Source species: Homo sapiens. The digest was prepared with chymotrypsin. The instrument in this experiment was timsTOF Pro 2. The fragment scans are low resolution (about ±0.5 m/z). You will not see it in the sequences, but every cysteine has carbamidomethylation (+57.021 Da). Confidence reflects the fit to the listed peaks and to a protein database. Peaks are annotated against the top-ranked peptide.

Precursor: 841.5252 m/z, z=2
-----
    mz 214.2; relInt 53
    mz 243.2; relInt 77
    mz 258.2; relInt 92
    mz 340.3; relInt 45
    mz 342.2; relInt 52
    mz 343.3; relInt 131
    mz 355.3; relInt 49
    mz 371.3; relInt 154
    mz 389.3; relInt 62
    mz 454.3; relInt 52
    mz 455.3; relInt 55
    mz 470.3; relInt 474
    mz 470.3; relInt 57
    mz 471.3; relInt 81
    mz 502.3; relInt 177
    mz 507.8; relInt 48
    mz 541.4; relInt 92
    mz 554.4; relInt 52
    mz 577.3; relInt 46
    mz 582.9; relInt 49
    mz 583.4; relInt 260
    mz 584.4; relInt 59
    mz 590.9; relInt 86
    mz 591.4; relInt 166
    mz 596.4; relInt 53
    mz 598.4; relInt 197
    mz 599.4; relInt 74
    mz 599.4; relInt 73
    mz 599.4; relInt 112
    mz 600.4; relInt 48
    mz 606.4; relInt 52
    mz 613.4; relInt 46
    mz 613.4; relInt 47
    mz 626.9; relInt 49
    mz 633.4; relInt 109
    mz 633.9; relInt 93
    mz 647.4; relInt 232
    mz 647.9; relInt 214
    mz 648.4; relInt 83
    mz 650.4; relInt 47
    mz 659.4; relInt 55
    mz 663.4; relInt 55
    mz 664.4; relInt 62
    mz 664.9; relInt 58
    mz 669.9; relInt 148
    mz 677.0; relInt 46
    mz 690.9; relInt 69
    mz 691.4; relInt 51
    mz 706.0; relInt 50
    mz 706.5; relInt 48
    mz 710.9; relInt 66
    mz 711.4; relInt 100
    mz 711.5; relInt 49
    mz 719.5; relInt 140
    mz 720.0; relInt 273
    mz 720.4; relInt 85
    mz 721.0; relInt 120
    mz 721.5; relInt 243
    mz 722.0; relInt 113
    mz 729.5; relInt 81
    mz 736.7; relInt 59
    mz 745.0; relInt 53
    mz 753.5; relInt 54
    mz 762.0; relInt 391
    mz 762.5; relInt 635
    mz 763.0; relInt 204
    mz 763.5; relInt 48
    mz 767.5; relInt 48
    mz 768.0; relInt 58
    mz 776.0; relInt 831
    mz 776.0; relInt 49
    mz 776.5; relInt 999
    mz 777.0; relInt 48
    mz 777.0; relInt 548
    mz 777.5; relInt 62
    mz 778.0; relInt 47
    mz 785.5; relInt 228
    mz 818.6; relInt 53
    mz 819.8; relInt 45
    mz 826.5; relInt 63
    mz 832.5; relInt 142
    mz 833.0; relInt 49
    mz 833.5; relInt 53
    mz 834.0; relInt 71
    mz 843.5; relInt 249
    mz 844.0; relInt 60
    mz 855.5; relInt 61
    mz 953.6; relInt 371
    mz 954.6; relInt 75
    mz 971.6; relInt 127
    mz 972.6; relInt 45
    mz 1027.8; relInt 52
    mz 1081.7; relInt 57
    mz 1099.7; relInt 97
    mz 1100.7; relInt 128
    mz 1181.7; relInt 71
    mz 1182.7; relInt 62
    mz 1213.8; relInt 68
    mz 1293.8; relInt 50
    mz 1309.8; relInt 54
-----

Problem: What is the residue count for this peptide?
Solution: A total of 15 residues.

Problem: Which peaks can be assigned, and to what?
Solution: [(389.3, "y4"), (502.3, "y5 +I"), (729.5, "y7 +KV"), (971.6, "y9 +EI"), (1099.7, "y10 +K"), (664.4, "y12^2 +DL"), (355.3, "b3 +LQI"), (470.3, "b4 +D"), (583.4, "b5 +L"), (711.4, "b6 +K"), (953.6, "b8 +EI"), (590.9, "b10^2 +KV"), (1293.8, "b11 +I"), (647.4, "b11^2"), (719.5, "b13^2 +SG"), (371.3, "y4-H2O"), (1309.8, "y12-H2O"), (214.2, "a2"), (541.4, "b9^2 or y10-H2O^2"), (776.0, "b14^2 or y14-H2O^2"), (832.5, "prec-H2O^2"), (972.6, "y9 iso1")]

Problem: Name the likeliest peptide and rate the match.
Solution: LQIDLKEIKVISGIL 99%